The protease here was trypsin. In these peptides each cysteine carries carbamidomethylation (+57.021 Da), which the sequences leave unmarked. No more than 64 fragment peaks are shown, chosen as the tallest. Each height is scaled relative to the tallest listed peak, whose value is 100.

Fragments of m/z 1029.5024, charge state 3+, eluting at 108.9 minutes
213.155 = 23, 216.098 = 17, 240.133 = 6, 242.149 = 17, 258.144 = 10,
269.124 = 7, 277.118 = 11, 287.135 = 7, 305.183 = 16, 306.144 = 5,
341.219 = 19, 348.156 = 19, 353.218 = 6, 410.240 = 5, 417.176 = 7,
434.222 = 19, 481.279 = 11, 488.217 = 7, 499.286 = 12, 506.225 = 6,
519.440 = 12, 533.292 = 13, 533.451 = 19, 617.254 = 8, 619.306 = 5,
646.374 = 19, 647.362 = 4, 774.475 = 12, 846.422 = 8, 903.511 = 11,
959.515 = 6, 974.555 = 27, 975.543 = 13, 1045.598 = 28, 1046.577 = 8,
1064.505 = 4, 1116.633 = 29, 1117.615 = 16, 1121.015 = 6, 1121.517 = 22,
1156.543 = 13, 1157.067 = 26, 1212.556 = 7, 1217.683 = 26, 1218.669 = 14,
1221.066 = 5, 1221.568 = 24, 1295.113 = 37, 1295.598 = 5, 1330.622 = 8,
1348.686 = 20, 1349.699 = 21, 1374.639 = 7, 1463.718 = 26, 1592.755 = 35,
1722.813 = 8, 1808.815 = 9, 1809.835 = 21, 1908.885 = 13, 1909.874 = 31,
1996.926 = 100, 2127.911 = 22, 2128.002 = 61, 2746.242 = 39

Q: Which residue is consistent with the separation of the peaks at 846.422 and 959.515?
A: Delta = 113.093; match: leucine or isoleucine (L/I) (residue mass 113.084).

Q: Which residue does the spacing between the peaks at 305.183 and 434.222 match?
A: The spacing of 129.039 matches glutamate (E), whose residue mass is 129.043.

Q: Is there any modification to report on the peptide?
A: No, nothing to report.

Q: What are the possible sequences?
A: VLQSAFEALMSTSEEDMTAAAEKLVESAK (high)

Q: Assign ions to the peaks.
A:
- y3, 305.183
- y4, 434.222
- y5, 533.292
- y6, 646.374
- y7, 774.475
- y8, 903.511
- y9, 974.555
- y10, 1045.598
- y11, 1116.633
- y12, 1217.683
- y14, 1463.718
- y15, 1592.755
- y18, 1909.874
- y19, 1996.926
- y20, 2128.002
- y20^2+, 1064.505
- y21^2+, 1121.015
- y22^2+, 1156.543
- y26, 2746.242
- b3, 341.219
- b5, 499.286
- b8, 846.422
- b9, 959.515
- b23^2+, 1221.066
- y5-H2O^2+, 258.144
- b4-H2O, 410.240
- b5-H2O, 481.279
- b23-NH3^2+, 1212.556
- int(QS), 216.098
- int(LQ), 242.149
- int(QSA-H2O), 269.124
- int(FE), 277.118
- int(QSA), 287.135
- int(SAF), 306.144
- int(AFE), 348.156

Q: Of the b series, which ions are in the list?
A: b3, b5, b8, b9 and b23.

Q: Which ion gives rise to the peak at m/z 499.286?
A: The peak at m/z 499.286 comes from b5, that is, the first 5 residues (VLQSA), charge 1+.

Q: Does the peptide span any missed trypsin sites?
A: 1; cleavage was missed after K23.

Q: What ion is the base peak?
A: The peak at m/z 1996.926 is y19: the last 19 residues (STSEEDMTAAAEKLVESAK), charge 1+.